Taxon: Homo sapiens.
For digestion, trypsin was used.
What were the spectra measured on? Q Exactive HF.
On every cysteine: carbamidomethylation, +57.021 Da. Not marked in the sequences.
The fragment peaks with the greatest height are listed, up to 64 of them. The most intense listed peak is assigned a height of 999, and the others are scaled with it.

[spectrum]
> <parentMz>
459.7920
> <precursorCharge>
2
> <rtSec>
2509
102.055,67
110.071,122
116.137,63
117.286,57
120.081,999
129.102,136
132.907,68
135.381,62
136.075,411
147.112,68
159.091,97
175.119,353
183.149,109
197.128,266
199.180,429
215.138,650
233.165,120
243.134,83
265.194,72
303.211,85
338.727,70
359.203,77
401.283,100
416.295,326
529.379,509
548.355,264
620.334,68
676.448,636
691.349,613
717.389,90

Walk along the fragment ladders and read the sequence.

Charge 2+ and m/z 459.7920 put the neutral mass of the precursor at 917.569 Da.

The y series goes from the C-terminus, and its starting value is water plus a proton (19.018):
y1 147.112: +128.094 = K
y2 303.211: +156.099 = R
y3 416.295: +113.084 = L/I
y4 529.379: +113.084 = L/I
y5 676.448: +147.069 = F
From the end of the y ladder to the whole peptide (MH+): 242.13 = a gap (could be E + L/I, or K + N, in either order)

That gives <gap 242.13>FLLRK; these steps do not settle the rest. L stands for leucine or isoleucine, which have the same mass.

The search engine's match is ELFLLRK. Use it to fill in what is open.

242.13 = EL (calculated 242.127)
The peptide's calculated mass is 917.570 Da.

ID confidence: very high, 98%
Interpreted peaks: 120.081 is immonium F, 215.138 is a_2, 676.448 is y_5, 529.379 is y_4, 416.295 is y_3, 129.102 is y_1-H2O, 303.211 is y_2, 243.134 is b_2, 265.194 is y_4 2+, 338.727 is y_5 2+, 147.112 is y_1, 102.055 is a_1